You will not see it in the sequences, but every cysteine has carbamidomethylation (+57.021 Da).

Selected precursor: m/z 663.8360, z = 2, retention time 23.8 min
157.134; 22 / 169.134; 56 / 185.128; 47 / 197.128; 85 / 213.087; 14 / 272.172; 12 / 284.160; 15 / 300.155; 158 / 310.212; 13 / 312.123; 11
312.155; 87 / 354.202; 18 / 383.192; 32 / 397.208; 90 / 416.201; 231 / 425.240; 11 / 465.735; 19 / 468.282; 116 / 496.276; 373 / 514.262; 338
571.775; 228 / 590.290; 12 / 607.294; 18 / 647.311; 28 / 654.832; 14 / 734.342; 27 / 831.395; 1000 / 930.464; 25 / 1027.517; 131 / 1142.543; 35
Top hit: LADPVPSGGSSSPR
Probability: 0.99
Chemical formula: C55H91N17O21
Calculated mass: 1325.6575 Da
Share of listed intensity explained: 98%
Cleavages seen: 9 of 13
Order not shown by the fragments: G9-S12, P13-R14
Assignments:
| m/z | ion |
|---|---|
| 157.134 | a2 |
| 169.134 | internal-PV-CO |
| 185.128 | b2 |
| 197.128 | internal-PV |
| 213.087 | internal-DP |
| 272.172 | y2 |
| 284.160 | internal-VPS |
| 300.155 | b3 |
| 312.155 | internal-DPV |
| 383.192 | internal-ADPV |
| 397.208 | b4 |
| 416.201 | y9 2+ |
| 465.735 | y10 2+ |
| 468.282 | a5 |
| 496.276 | b5 |
| 514.262 | y11 2+ |
| 571.775 | y12 2+ |
| 590.290 | y6 |
| 607.294 | y13 2+ |
| 647.311 | y7 |
| 654.832 | p-H2O 2+ |
| 734.342 | y8 |
| 831.395 | y9 |
| 930.464 | y10 |
| 1027.517 | y11 |
| 1142.543 | y12 |

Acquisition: Sample conditions: run type: standard. Fragmentation method: HCD. The sample consists of synthetic peptides.